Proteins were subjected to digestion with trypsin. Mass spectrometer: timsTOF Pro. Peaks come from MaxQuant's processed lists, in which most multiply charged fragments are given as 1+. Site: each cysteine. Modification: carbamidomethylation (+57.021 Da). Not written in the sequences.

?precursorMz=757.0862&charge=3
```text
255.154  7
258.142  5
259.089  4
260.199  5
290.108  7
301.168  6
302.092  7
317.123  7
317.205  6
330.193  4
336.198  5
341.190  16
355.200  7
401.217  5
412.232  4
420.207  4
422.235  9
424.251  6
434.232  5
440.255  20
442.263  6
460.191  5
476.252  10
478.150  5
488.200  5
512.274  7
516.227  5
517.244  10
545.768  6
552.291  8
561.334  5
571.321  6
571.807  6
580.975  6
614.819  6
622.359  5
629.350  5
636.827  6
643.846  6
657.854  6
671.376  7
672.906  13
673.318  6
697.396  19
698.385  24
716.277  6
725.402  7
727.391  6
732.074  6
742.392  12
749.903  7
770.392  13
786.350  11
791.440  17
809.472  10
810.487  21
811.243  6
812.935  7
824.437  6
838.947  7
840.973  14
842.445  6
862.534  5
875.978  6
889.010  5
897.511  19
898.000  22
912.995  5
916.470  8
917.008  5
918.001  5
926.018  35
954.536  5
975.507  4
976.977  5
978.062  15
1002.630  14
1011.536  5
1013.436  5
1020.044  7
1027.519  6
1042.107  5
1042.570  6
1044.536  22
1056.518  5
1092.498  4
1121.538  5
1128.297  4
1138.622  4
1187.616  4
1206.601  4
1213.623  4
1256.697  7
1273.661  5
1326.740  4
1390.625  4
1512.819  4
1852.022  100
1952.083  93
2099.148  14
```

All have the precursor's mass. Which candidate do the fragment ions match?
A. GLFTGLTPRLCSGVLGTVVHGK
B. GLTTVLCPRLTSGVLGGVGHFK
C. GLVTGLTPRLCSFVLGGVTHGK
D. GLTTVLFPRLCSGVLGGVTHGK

Which one? A, GLFTGLTPRLCSGVLGTVVHGK. b and y ions that find a matching peak: 12 for A, 2 for B, 2 for C and 2 for D.

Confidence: 99%
Explained peaks:
ion	m/z
y(19)	1952.083
y(18)(2+)	926.018
y(8)	810.487
y(4)	440.255
y(17)(2+)	897.511
y(7)	697.396
y(3)	341.190
y(16)(2+)	840.973
y(20)	2099.148
b(5)	476.252
b(6)-H2O	571.321
y(6)-H2O	622.359
b(4)-H2O	401.217
y(17)-NH3(2+)	889.010
y(18)-H2O(2+)	917.008
y(13)	1326.740
y(12)	1213.623